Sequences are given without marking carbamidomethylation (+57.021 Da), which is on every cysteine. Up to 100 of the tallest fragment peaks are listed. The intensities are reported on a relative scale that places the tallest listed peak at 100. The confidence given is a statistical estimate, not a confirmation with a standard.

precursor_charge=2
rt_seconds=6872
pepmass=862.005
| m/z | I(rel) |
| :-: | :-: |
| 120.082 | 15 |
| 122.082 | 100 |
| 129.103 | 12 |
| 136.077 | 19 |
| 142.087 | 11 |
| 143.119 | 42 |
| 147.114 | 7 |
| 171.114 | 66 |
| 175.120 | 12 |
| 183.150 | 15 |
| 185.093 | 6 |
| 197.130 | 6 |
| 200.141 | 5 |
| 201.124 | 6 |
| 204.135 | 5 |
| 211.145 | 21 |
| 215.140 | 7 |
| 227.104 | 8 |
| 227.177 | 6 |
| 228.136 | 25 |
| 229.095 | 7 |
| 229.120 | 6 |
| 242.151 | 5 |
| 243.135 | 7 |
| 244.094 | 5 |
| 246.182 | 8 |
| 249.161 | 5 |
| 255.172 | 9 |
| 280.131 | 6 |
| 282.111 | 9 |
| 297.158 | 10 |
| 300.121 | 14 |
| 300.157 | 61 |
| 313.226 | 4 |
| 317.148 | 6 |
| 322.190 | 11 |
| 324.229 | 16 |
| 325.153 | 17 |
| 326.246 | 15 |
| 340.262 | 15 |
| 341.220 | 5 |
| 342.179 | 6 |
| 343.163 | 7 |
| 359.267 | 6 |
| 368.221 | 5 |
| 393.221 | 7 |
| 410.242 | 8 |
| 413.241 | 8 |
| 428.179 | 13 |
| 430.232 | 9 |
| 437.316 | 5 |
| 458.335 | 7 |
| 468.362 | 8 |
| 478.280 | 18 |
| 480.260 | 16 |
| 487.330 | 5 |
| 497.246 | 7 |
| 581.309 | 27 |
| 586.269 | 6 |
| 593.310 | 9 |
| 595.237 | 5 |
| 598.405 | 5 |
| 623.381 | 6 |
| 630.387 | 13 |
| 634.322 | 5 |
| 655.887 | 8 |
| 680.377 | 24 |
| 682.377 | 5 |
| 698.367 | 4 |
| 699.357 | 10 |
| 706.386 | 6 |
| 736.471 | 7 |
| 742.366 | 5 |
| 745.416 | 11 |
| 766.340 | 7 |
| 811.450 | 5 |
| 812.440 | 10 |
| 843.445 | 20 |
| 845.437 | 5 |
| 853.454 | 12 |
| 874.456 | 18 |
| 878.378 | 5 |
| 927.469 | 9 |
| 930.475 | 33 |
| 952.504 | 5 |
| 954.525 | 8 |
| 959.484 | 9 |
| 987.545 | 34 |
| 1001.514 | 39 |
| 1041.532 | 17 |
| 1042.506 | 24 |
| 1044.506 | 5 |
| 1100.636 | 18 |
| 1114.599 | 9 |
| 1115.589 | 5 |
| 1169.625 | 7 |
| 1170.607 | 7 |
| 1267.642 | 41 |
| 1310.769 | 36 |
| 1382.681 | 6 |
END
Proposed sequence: AVELPLILEDGDVIVK
Confidence: 0.99
Calculated monoisotopic mass: 1721.9815 Da; Share of listed intensity explained: 31%; Bond coverage: 12 of 15; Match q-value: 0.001; Precursor neutral mass: 1721.995 Da; Residues whose order the peaks leave open: A1-V2, P5-L6, G11-D12
Labelled peaks:
m/z 129.103: y1-18
m/z 143.119: a2
m/z 147.114: y1
m/z 171.114: b2
m/z 246.182: y2
m/z 300.157: b3
m/z 324.229: int(LPL)
m/z 340.262: int(LIL)
m/z 359.267: y3
m/z 413.241: b4
m/z 437.316: int(LPLI)
m/z 458.335: y4
m/z 623.381: b6
m/z 630.387: y6
m/z 655.887: y12^2
m/z 736.471: b7
m/z 745.416: y7
m/z 874.456: y8
m/z 987.545: y9
m/z 1100.636: y10
m/z 1310.769: y12

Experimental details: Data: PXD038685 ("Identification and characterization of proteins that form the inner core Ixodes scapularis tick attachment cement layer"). The study's record names Ixodes scapularis and Oryctolagus cuniculus. Experimental condition: extract: urea protein extract, trypsin digest. The protein sample was treated with trypsin for digestion. Mass spectrometer used: Q Exactive HF.